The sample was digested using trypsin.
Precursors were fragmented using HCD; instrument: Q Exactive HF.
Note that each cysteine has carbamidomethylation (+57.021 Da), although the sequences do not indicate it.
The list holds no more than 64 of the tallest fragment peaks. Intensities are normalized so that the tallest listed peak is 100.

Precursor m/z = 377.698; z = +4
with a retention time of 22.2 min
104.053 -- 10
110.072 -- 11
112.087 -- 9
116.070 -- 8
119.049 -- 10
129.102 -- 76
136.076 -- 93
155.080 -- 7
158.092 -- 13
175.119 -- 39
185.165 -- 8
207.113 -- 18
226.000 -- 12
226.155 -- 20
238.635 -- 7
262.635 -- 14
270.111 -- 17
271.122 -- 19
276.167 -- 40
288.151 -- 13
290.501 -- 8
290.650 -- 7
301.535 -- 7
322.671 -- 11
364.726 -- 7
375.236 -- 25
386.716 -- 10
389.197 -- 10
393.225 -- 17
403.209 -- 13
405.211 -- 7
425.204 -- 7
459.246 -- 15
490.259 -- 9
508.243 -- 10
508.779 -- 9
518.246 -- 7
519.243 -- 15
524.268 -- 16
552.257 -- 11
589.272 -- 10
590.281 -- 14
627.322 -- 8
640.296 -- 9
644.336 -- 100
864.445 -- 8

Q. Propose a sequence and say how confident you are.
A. MRTYSPKPGDVTR, probability 0.99

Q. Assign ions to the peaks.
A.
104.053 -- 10 imm(M)
110.072 -- 11 ?
112.087 -- 9 imm(R-17)
116.070 -- 8 ?
119.049 -- 10 ?
129.102 -- 76 ?
136.076 -- 93 imm(Y)
155.080 -- 7 internal PG
158.092 -- 13 y1-17
175.119 -- 39 y1
185.165 -- 8 ?
207.113 -- 18 ?
226.000 -- 12 ?
226.155 -- 20 internal PK
238.635 -- 7 ?
262.635 -- 14 ?
270.111 -- 17 internal PGD
271.122 -- 19 b2-17
276.167 -- 40 y2
288.151 -- 13 b2
290.501 -- 8 y8^3
290.650 -- 7 ?
301.535 -- 7 ?
322.671 -- 11 y6^2
364.726 -- 7 ?
375.236 -- 25 y3
386.716 -- 10 y7^2
389.197 -- 10 b3
393.225 -- 17 ?
403.209 -- 13 ?
405.211 -- 7 ?
425.204 -- 7 ?
459.246 -- 15 ?
490.259 -- 9 y4
508.243 -- 10 ?
508.779 -- 9 ?
518.246 -- 7 ?
519.243 -- 15 ?
524.268 -- 16 a4
552.257 -- 11 b4
589.272 -- 10 ?
590.281 -- 14 ?
627.322 -- 8 y6-17
640.296 -- 9 ?
644.336 -- 100 y6
864.445 -- 8 b7

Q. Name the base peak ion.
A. m/z 644.336 is assigned as y6, that is, the last 6 residues (PGDVTR), charge 1+.

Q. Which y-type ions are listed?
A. y1, y2, y3, y4, y6, y7 and y8.